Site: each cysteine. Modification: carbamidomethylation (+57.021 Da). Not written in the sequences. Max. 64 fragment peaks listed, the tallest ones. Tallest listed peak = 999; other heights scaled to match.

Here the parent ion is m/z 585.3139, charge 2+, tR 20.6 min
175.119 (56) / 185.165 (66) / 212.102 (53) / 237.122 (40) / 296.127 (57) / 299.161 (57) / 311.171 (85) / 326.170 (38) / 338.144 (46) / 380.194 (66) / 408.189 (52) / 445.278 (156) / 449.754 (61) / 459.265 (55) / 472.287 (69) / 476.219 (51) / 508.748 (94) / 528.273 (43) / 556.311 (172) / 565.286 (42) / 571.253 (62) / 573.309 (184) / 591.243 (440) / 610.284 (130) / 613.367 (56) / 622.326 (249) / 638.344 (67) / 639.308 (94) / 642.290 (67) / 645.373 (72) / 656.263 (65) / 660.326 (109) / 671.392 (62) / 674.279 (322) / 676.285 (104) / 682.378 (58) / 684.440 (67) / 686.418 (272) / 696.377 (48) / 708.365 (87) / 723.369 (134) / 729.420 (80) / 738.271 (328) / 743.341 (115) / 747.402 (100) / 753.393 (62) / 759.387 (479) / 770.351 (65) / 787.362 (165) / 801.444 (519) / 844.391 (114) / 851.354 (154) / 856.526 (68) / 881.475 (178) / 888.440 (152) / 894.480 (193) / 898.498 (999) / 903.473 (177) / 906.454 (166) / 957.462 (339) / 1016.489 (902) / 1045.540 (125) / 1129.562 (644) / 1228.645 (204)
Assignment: LVLTTAYTCK (confidence 0.90)
Modifications: only the fixed ones
Elemental formula: C52H88N12O16S
Mass error: -2.5 ppm
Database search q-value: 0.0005
Neutral mass: 1168.613 Da
Annotated peaks: 408.19: y3 +TCK, 571.25: y4 +Y, 642.29: y5 +A, 743.34: y6 +T, 844.39: y7 +T, 957.46: y8 +L, 185.17: a2

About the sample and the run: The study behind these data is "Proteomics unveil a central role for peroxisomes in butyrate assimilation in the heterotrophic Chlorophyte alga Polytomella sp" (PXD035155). Sampled organism(s): Polytomella sp. SAG 198.80. The sample: strain: SAG 198.80; material: cells; medium: HAP medium with acetate (1 gC/L); time: exponential growth phase. The digest was prepared with trypsin. For these measurements the instrument was Q Exactive HF.